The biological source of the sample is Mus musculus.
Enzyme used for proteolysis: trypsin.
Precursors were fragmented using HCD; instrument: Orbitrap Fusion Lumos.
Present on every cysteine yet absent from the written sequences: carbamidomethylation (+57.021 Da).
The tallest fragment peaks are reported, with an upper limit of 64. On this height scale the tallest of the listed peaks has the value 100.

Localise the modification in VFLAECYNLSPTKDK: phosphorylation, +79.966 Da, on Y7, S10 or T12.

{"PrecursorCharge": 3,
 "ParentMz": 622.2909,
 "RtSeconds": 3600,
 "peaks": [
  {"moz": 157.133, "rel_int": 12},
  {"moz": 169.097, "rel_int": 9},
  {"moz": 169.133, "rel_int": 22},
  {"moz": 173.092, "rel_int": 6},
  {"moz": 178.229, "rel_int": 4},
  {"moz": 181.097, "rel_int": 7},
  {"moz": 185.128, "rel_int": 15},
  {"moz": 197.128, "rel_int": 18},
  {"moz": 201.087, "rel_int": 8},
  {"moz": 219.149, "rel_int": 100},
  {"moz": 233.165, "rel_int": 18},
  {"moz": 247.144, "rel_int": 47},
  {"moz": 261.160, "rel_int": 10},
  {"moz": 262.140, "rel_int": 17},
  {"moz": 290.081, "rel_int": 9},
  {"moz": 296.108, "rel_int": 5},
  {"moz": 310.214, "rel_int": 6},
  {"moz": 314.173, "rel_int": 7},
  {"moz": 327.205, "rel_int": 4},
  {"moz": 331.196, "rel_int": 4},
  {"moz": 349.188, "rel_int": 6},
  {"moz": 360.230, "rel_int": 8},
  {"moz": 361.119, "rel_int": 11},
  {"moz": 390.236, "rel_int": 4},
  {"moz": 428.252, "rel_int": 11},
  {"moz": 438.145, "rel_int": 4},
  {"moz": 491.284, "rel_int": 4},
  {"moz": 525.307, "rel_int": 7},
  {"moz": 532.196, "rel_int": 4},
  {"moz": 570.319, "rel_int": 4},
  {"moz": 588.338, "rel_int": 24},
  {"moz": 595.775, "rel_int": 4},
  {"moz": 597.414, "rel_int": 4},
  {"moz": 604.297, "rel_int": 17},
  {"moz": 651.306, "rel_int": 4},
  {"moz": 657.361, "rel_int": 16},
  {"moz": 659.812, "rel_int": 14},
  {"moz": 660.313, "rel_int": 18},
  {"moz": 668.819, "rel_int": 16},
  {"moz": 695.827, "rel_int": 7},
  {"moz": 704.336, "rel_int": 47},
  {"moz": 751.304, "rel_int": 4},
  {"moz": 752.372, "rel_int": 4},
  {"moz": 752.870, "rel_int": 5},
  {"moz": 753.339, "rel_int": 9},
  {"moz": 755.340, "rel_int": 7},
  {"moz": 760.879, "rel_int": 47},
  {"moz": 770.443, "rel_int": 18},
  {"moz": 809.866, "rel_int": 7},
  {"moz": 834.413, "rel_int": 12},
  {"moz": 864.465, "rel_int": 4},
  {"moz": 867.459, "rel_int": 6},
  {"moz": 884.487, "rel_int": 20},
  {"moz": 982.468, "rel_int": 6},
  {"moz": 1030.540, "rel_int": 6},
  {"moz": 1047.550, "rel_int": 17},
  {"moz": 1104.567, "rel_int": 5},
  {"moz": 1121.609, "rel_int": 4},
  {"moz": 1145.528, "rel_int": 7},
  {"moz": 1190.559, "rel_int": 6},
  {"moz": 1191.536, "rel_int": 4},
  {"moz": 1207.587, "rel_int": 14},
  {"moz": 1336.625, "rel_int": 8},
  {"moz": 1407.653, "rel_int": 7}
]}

The ions y4+ at 491.284 and y5+ at 588.338 fit S10 and not T12. A modification at S10 accounts for y6+ at 755.340 and y8+ at 982.468, whereas one at Y7 does not. The site of modification is S10; the peptide is VFLAECYNLS(+79.97)PTKDK.

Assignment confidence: 0.99
Matched peaks: 157.133: int LA-CO, 173.092: int AE-CO, 185.128: int LA, 201.087: int AE, 219.149: a2+, 233.165: int FL-CO, 247.144: b2+, 261.160: int FL, 262.140: y2+, 290.081: int EC, 314.173: int LAE, 327.205: int PTK, 360.230: b3+, 361.119: int AEC, 390.236: y3+, 438.145: int CYN, 491.284: y4+, 588.338: y5+, 604.297: y10-H3PO4++, 657.361: y6-H3PO4+, 668.819: y11-H3PO4++, 704.336: y12-H3PO4++, 755.340: y6+, 760.879: y13-H3PO4++, 770.443: y7-H3PO4+, 809.866: y13++, 834.413: y14-H3PO4++, 884.487: y8-H3PO4+, 982.468: y8+, 1047.550: y9-H3PO4+, 1145.528: y9+, 1207.587: y10-H3PO4+, 1336.625: y11-H3PO4+, 1407.653: y12-H3PO4+